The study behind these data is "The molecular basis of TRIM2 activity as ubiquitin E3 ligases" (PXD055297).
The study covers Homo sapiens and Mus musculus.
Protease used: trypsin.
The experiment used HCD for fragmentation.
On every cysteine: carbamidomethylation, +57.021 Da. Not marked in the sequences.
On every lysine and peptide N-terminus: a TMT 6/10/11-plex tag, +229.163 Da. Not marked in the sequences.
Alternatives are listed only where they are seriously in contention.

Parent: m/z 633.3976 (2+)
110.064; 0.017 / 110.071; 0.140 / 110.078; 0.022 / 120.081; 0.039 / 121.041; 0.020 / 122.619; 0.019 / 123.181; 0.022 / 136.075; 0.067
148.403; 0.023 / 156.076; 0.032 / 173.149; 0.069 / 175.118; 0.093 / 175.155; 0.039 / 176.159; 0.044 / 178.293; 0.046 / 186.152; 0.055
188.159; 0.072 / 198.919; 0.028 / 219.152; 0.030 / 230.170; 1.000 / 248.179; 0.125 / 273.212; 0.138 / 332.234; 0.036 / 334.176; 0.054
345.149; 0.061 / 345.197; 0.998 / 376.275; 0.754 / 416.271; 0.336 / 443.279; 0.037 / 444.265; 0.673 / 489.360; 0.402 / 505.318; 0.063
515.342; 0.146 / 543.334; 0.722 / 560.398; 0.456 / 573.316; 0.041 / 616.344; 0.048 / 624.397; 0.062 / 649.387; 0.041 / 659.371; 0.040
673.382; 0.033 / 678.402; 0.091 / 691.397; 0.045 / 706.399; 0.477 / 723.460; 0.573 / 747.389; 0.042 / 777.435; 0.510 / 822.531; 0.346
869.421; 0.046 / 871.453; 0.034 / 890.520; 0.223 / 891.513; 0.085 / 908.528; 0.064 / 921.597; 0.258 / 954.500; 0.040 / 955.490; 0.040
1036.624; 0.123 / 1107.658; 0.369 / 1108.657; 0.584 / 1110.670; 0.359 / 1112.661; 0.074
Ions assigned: y1 = 376.275, y2 = 489.360, y3 = 560.398, y4 = 723.460, y5 = 822.531, y6 = 921.597, b1 = 345.197, b2 = 444.265, b3 = 543.334, b4 = 706.399, b5 = 777.435, b6 = 890.520, a2 = 416.271, a3 = 515.342, a4 = 678.402, parent-H2O^2 = 624.397, int(VYA) = 334.176, Imm-Y = 136.075, whole tag = 230.170
Rank 1: DVVYALK
Estimated confidence: 0.99
Close rivals: -
PTMs: only the fixed ones
Calculated monoisotopic mass: 1264.7797 Da
Error: +0.8 ppm
Matched intensity: 71%
Bonds covered: 6 of 6
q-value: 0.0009
Residues whose order the peaks leave open: none